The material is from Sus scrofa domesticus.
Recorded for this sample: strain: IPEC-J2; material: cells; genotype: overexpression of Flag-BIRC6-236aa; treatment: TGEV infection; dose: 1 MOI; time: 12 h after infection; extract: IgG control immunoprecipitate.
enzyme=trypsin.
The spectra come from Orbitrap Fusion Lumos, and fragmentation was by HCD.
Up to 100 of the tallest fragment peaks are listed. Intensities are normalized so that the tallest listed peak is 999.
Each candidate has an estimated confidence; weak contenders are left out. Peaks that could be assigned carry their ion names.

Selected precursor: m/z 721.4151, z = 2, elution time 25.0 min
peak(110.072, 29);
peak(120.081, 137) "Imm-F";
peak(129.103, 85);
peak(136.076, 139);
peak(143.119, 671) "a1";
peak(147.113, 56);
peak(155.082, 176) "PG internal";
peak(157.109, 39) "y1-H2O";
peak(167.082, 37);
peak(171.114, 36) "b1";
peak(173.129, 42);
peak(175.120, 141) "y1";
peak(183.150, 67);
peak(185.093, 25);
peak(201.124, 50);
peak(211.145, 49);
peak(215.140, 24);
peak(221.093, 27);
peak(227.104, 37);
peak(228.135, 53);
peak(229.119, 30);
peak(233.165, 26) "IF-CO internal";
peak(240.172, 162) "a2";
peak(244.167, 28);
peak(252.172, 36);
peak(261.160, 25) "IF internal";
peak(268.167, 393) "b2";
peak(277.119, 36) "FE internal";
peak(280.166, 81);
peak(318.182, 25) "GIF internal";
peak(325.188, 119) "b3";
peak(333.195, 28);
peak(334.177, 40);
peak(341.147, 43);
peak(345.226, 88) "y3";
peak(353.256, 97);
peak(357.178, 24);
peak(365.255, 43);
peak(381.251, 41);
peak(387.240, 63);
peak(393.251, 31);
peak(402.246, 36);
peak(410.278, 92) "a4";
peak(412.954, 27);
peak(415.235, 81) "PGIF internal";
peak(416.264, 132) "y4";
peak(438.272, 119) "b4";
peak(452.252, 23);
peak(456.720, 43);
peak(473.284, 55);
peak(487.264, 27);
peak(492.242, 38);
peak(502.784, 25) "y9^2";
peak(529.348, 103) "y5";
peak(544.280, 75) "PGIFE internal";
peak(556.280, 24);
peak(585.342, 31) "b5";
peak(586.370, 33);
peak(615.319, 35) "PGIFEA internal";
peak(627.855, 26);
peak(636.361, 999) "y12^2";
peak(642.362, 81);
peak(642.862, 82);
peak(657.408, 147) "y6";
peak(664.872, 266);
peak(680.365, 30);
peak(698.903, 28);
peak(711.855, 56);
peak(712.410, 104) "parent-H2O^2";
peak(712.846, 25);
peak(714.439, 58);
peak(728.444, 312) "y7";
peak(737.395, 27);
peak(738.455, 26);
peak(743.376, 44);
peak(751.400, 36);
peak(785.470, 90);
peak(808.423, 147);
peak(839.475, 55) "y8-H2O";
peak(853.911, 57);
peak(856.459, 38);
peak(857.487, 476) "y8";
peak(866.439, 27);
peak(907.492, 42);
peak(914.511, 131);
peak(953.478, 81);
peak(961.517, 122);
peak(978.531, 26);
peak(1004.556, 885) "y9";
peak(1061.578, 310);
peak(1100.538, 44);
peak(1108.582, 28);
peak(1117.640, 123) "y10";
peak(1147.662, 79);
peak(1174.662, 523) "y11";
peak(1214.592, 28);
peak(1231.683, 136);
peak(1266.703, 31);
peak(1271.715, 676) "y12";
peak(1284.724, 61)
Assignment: (cam)-LPGIFEAQIAGLR (0.75)